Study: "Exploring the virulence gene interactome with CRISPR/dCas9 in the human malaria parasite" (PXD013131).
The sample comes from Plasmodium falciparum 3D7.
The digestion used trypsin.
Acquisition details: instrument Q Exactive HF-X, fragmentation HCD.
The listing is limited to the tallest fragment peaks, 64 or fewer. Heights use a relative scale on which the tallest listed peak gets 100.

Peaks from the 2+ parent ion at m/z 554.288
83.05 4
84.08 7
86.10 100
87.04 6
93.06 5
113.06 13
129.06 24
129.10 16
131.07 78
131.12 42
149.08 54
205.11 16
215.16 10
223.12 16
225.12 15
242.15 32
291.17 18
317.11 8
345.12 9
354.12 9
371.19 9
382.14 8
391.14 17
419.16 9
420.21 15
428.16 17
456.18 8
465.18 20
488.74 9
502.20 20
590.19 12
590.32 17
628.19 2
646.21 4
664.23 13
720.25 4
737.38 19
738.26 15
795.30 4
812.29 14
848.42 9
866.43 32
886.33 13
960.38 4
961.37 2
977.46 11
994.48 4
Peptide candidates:
* LQEFGIEGSK, 99%
Modifications: none | Elemental formula: C49H78N12O17 | Calculated monoisotopic mass: 1106.5608 Da | Bond coverage: 6 of 9 | Organism: Plasmodium falciparum
Explained peaks: y3 (291.17), y4 (420.21), y6 (590.32), y7 (737.38), y8 (866.43), y9 (994.48), b2 (242.15), b3 (371.19), y1-H2O (129.10), y8-H2O (848.42), y9-NH3 (977.46), y9-H2O²⁺ (488.74), b2-NH3 (225.12), immonium K-NH3 (84.08), immonium L/I (86.10)